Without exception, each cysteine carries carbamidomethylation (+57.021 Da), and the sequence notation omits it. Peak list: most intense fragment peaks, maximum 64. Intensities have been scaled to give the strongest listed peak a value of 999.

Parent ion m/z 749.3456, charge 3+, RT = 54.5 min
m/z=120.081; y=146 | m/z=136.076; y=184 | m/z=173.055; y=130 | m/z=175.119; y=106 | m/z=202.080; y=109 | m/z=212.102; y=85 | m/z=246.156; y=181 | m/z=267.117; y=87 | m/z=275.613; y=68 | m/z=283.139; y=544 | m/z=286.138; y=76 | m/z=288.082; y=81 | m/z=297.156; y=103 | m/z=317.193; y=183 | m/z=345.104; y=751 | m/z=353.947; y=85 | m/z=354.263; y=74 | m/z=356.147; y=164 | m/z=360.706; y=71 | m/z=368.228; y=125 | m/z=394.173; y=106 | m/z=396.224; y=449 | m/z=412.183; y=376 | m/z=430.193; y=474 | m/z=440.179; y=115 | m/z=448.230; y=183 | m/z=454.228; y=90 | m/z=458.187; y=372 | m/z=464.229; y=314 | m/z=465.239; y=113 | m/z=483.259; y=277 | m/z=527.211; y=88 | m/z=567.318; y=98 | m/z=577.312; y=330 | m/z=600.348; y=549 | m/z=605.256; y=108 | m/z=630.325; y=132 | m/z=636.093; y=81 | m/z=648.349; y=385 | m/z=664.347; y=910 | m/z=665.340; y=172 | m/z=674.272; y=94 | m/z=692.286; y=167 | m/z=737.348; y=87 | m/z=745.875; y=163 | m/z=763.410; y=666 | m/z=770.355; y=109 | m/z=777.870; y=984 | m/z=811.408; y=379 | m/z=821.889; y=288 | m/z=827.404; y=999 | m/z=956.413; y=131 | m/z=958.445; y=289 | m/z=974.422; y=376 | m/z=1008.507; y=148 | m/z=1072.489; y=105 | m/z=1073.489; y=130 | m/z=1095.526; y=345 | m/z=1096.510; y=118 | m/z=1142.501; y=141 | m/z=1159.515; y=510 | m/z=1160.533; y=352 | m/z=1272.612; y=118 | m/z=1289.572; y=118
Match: DGDGIFSPGGAISNMYSIM[Oxidation]AAR (prob. 0.98)
Molecular formula: C95H148N26O33S2; Error: +0.3 ppm; Explained intensity: 74%; Cleavages seen: 17 of 21; Protein match: Glutamate decarboxylase 1 (GAD1, Q99259); Precursor neutral mass: 2245.015 Da; Stretches of unproven order: D1-G2, P8-A11
Explained peaks: y1 = 175.119, y2 = 246.156, y3 = 317.193, y4 = 464.229, y5 = 577.312, y6 = 664.347, y7 = 827.404, y8 = 958.445, y9 = 1072.489, y10 = 1159.515, y11 = 1272.612, y15++ = 777.870, b2 = 173.055, b3 = 288.082, b4 = 345.104, b5 = 458.187, b6 = 605.256, b7 = 692.286, b11 = 974.422, y6-CH4SO = 600.348, y7-CH4SO = 763.410, y10-CH4SO = 1095.526, y10-NH3 = 1142.501, y15-CH4SO++ = 745.875, b5-H2O = 440.179, b7-H2O = 674.272, b11-H2O = 956.413, a5 = 430.193, SN internal = 202.080, PGG internal = 212.102, PGGA internal = 283.139, DGI internal = 286.138, PGGAI internal = 396.224, PGGAIS internal = 483.259, F immonium = 120.081, Y immonium = 136.076, y9 isotope = 1073.489

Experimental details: This sample is of Homo sapiens origin. Protein cleavage by trypsin. Fragmentation | HCD.